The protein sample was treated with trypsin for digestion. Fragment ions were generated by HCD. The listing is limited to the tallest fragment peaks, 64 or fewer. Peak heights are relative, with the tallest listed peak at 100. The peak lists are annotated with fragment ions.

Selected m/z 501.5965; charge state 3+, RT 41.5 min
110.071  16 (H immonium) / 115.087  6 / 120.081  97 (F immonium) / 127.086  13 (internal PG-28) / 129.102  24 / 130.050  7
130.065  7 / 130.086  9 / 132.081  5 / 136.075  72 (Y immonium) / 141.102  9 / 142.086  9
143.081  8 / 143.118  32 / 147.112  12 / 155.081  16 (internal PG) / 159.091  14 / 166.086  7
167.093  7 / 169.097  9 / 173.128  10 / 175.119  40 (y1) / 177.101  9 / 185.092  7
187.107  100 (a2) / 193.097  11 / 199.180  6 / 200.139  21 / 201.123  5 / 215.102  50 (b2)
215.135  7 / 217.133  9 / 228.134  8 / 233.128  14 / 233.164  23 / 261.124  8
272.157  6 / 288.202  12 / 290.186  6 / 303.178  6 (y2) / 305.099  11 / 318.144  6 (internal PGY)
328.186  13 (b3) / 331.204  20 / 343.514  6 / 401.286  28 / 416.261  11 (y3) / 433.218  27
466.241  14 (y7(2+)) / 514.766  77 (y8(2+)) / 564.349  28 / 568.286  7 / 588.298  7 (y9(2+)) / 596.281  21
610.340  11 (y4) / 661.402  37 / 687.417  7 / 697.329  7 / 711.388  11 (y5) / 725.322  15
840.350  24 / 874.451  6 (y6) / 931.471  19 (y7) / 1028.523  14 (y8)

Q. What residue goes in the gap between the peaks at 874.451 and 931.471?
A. The step is 57.020; glycine (G) has residue mass 57.021 and matches it.

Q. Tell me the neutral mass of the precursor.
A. From (m/z − 1.00728) × 3 we get 1501.768 Da.

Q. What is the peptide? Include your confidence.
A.
1. DVLFPGYTH(cam)LQR (90%)

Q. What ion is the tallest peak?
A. What appears at m/z 187.107 is a2, namely the first 2 residues (DV), charge 1+, minus CO.

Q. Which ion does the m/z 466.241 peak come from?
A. At m/z 466.241 the ion is y7(2+), which denotes the last 7 residues (GYTHLQR), charge 2+.

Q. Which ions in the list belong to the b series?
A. b2 and b3.